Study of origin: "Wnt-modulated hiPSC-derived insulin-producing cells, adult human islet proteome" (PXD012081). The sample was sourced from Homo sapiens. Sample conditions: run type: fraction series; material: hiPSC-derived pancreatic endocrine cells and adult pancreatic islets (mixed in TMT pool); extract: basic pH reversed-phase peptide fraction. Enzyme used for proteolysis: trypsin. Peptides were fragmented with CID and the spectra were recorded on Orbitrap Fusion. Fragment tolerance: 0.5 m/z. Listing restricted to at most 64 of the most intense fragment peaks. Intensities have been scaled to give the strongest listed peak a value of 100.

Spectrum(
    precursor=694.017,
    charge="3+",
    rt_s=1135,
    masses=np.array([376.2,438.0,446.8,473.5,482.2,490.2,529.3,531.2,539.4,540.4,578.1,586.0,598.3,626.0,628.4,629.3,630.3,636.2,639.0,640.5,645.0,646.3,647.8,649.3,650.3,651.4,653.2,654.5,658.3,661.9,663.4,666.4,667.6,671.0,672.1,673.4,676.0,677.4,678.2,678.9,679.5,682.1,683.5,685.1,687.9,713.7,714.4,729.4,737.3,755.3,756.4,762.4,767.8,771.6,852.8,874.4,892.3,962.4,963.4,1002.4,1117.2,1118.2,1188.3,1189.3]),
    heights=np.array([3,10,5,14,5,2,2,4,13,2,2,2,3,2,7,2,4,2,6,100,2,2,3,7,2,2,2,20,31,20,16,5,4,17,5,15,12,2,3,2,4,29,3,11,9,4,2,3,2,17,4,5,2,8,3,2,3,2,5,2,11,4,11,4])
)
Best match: [TMT6plex]-NNAVTGSEDAHTDYK[TMT6plex]
Chance of being right: 0.99
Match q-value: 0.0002
Precursor neutral mass: 2079.029 Da
Labelled peaks: 376.2: y1; 529.3: b3; 539.4: y2; 540.4: y2 M+1; 628.4: b4; 629.3: b4 M+1; 647.8: y9^2; 654.5: y3 or b11-18^2; 663.4: b11^2; 676.0: y10^2; 687.9: precursor-18^3; 729.4: b5; 755.3: y4; 756.4: y4 M+1; 771.6: b13^2; 852.8: b14^2; 874.4: y5-18; 963.4: y6; 1002.4: b8; 1188.3: b10; 1189.3: b10 M+1